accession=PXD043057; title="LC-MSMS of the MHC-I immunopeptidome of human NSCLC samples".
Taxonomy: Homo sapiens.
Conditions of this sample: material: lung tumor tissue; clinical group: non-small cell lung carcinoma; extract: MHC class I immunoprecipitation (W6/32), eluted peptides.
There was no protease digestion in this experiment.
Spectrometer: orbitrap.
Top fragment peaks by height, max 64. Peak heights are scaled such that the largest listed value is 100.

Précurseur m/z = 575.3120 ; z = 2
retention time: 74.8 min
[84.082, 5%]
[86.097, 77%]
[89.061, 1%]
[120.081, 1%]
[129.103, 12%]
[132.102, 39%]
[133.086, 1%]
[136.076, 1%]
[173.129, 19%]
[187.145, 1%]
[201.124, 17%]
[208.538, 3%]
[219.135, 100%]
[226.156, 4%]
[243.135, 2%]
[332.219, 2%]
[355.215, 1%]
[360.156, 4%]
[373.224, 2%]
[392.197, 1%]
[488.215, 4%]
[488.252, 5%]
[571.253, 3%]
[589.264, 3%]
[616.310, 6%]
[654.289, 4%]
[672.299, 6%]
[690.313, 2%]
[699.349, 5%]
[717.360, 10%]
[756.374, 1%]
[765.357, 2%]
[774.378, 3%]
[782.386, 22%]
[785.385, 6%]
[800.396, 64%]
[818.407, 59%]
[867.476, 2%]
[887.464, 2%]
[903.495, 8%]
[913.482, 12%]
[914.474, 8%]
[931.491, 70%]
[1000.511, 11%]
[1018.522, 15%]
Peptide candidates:
1) KPFDQTTISL | very strong, 99%
Molecular formula: C52H84N12O17 | Calculated mass: 1148.6077 Da | Backbone bonds with an ion: 8 of 9 | Protein match: Calponin-3 (CNN3, Q15417) | Residues: 197-206 | Order taken from the database: K1-P2
Fragment ions:
[84.082, 5%] <imm(K-NH3)>
[86.097, 77%] <imm(L/I)>
[89.061, 1%] <?>
[120.081, 1%] <imm(F)>
[129.103, 12%] <?>
[132.102, 39%] <y1>
[133.086, 1%] <?>
[136.076, 1%] <?>
[173.129, 19%] <?>
[187.145, 1%] <?>
[201.124, 17%] <y2-H2O>
[208.538, 3%] <?>
[219.135, 100%] <y2>
[226.156, 4%] <b2>
[243.135, 2%] <?>
[332.219, 2%] <y3>
[355.215, 1%] <b3-H2O>
[360.156, 4%] <int(PFD)>
[373.224, 2%] <b3>
[392.197, 1%] <?>
[488.215, 4%] <int(PFDQ)>
[488.252, 5%] <b4>
[571.253, 3%] <?>
[589.264, 3%] <int(PFDQT)>
[616.310, 6%] <b5>
[654.289, 4%] <?>
[672.299, 6%] <?>
[690.313, 2%] <int(PFDQTT)>
[699.349, 5%] <b6-H2O>
[717.360, 10%] <b6>
[756.374, 1%] <?>
[765.357, 2%] <?>
[774.378, 3%] <?>
[782.386, 22%] <?>
[785.385, 6%] <?>
[800.396, 64%] <b7-H2O>
[818.407, 59%] <b7>
[867.476, 2%] <?>
[887.464, 2%] <?>
[903.495, 8%] <a8>
[913.482, 12%] <b8-H2O>
[914.474, 8%] <?>
[931.491, 70%] <b8>
[1000.511, 11%] <b9-H2O>
[1018.522, 15%] <b9>